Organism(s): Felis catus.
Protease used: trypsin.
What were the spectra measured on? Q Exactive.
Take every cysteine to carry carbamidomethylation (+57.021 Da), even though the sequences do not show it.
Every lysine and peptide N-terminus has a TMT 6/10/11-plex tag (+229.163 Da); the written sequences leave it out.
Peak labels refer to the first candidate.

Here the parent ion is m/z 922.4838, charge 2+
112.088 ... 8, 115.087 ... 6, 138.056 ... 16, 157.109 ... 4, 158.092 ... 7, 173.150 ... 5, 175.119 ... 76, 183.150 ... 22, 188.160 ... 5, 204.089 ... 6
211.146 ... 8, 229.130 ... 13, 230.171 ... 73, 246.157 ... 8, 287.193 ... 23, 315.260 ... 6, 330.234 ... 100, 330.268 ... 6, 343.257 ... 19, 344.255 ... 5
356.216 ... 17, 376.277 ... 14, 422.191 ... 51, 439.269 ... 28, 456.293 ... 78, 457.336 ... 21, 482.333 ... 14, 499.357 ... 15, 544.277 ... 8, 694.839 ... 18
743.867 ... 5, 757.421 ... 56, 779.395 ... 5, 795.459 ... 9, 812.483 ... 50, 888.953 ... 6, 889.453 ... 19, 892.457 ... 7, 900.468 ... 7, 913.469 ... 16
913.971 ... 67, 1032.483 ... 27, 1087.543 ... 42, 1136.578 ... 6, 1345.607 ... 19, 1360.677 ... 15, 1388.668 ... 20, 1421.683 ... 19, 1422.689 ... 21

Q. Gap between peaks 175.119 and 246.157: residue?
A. A gap of 71.038 fits alanine (A), residue mass 71.037.

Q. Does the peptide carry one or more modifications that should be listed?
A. No modification to report.

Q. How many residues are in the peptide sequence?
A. 14 amino acid residues.

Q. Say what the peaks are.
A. 112.088 is R-NH3 immonium; 157.109 is y1-H2O; 158.092 is y1-NH3; 175.119 is y1; 183.150 is PL-CO internal; 211.146 is PL internal; 229.130 is y2-NH3; 230.171 is cleaved tag; 246.157 is y2; 315.260 is a1; 343.257 is b1; 439.269 is y4-NH3; 456.293 is y4; 482.333 is b2-NH3; 499.357 is b2; 544.277 is b7++; 694.839 is b10++; 757.421 is y7; 795.459 is b5-NH3; 812.483 is b5; 913.469 is precursor-H2O++; 913.971 is precursor-NH3++; 1032.483 is y9; 1087.543 is b7; 1345.607 is y12; 1360.677 is a10; 1388.668 is b10

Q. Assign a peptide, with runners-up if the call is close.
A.
  LRPTDCDATEPLAR	99%